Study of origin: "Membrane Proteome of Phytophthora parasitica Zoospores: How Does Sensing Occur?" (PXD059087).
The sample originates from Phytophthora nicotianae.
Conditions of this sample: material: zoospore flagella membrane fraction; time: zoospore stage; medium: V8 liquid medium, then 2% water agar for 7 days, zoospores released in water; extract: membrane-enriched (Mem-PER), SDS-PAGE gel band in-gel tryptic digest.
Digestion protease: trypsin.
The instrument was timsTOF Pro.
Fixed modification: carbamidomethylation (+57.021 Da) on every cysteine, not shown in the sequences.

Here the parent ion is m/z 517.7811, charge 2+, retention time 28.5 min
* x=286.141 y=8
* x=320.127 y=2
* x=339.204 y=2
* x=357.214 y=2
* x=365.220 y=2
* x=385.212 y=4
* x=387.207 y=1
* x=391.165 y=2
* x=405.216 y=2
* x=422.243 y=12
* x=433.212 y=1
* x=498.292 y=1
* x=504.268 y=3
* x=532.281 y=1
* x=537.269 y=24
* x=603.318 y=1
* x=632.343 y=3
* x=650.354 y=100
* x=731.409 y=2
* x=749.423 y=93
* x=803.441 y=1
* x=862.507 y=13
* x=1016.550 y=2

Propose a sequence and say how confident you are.
- GDIVLDGFAK - 99%

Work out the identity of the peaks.
y3: 365.220
y4: 422.243
y5: 537.269
y6: 650.354
y7: 749.423
y8: 862.507
b3: 286.141
b4: 385.212
b5: 498.292
y4-NH3: 405.216
y6-H2O: 632.343
y7-H2O: 731.409
a4: 357.214
internal DGF: 320.127
internal DGFA: 391.165
internal LDGF: 433.212